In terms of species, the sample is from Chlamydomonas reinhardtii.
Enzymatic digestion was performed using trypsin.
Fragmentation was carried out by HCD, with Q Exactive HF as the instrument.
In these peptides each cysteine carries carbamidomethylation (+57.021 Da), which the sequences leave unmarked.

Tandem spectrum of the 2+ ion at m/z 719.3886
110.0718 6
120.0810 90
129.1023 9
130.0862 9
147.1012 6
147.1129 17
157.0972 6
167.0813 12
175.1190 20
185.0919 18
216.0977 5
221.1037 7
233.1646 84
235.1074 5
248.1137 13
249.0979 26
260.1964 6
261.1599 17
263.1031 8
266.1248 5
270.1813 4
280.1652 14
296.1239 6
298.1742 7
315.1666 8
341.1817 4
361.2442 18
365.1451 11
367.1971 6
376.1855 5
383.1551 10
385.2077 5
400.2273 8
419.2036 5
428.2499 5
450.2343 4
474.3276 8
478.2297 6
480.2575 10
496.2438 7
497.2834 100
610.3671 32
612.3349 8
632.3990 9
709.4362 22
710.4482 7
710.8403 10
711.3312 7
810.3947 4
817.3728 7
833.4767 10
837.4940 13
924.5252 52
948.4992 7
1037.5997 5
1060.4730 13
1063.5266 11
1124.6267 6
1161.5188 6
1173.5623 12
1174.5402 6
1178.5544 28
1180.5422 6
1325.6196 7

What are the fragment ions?
175.1190 is y1 | 400.2273 is y4 | 497.2834 is y5 | 610.3671 is y6 | 709.4362 is y7 | 837.4940 is y8 | 924.5252 is y9 | 480.2575 is y5-17 | 296.1239 is b3-18 | 383.1551 is b4-18 | 496.2438 is b5-18 | 711.3312 is b7-18 | 810.3947 is b8-18 | 280.1652 is internal PSI-18 | 298.1742 is internal PSI | 315.1666 is internal SQV | 385.2077 is internal SPSI | 428.2499 is internal ISQV | 612.3349 is internal PSISQV

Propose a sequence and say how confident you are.
- ESPSISQVIPPGAR: 0.99

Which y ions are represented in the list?
y1, y4, y5, y6, y7, y8 and y9.

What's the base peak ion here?
The peak at m/z 497.2834 is assigned to y5, which represents the last 5 residues (PPGAR), charge 1+.